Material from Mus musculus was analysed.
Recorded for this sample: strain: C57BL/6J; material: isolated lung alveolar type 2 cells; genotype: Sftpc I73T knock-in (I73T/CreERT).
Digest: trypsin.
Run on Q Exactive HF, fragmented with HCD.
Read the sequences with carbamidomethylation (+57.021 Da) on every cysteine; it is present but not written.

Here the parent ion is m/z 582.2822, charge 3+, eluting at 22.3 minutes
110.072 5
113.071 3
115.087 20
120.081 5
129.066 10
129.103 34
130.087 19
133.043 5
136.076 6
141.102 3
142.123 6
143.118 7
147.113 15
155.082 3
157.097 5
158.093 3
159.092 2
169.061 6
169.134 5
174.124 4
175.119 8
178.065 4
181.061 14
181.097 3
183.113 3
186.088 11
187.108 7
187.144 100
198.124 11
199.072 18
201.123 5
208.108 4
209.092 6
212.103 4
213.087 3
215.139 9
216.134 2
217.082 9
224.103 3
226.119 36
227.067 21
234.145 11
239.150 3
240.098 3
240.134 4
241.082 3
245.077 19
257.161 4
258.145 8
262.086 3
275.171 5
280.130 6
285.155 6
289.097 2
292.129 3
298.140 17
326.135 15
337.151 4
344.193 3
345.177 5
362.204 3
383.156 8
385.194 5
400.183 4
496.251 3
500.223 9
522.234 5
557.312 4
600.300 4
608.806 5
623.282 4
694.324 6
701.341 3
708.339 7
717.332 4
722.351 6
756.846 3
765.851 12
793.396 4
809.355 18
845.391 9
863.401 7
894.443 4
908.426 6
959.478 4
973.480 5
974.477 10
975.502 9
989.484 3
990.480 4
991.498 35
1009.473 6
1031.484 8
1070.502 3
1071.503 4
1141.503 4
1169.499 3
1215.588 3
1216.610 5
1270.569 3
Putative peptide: TLDGGNRPPDVTCQSK
Est. probability: 99%
Could also be: n/a
Formula: C70H117N23O27S
Precursor error: +2.2 ppm
Matched intensity: 32%
Species: Mus musculus
Neutral mass: 1743.825 Da
Order not fixed by the main ion series: T1-L2, G4-R7, P8-D10
Peak identities: 129.103: y1-H2O, 130.087: y1-NH3, 133.043: immonium C(cam), 147.113: y1, 187.144: a2, 215.139: b2, 216.134: y2-H2O, 234.145: y2, 344.193: y3-H2O, 345.177: y3-NH3, 362.204: y3, 385.194: GGNR internal, 522.234: y4, 623.282: y5, 708.339: y13²⁺, 722.351: y6, 756.846: y14-H2O²⁺, 765.851: y14²⁺, 793.396: b8-H2O, 1031.484: y9